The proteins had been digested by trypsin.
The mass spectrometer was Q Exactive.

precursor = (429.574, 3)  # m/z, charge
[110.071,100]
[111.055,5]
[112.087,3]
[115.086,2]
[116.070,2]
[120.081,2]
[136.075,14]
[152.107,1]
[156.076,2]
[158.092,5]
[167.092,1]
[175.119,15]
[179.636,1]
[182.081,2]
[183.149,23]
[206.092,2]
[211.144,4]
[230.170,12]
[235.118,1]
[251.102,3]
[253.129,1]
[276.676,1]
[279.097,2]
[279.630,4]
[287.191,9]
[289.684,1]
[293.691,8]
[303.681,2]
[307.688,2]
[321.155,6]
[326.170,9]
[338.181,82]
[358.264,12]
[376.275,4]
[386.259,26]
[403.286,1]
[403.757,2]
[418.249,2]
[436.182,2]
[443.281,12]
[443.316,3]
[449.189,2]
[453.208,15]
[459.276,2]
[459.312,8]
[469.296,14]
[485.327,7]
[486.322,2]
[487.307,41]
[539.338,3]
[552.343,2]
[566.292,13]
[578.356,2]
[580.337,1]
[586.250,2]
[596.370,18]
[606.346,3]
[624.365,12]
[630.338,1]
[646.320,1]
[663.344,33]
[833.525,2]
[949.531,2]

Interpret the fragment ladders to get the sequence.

Precursor m/z = 429.574, charge = 3+, neutral mass = 1285.700 Da.

y fragments, read from the C-terminus, starting with one water and one proton (19.018):
y1 175.119: +156.101 = R
y2 338.181: +163.062 = Y
y3 453.208: +115.027 = D
y4 566.292: +113.084 = L/I
y5 663.344: +97.052 = P
Step from the last y ion to MH+: 623.36 = residues left unassigned

b series | from N-terminus | start H+ (1.007):
b1 287.191: +286.184 = G with the terminal +229.16
b2 386.259: +99.068 = V
b3 487.307: +101.048 = T
b4 624.365: +137.058 = H
b(n) 949.531: +325.166 = residues left unassigned
The gap from the last b ion to the whole peptide (MH+, less water) is 319.17, which corresponds to maybe R + Y; order not shown

So the match is [TMT6plex]-GVTHPIDYR, and its mass works out to 1285.698 Da. These steps cannot tell L from I.

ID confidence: secure
Peak identities:
mz,ion
175.119,y1+
338.181,y2+
453.208,y3+
566.292,y4+
663.344,y5+
287.191,b1+
386.259,b2+
487.307,b3+
624.365,b4+
949.531,b7+
158.092,y1-NH3+
321.155,y2-NH3+
436.182,y3-NH3+
646.320,y5-NH3+
469.296,b3-H2O+
303.681,b4-H2O++
358.264,a2+
459.312,a3+
596.370,a4+
183.149,internal PI-CO
211.144,internal PI
235.118,internal HP
251.102,internal DY-CO
279.097,internal DY
326.170,internal PID
110.071,imm H
112.087,imm R-NH3
136.075,imm Y
230.170,intact tag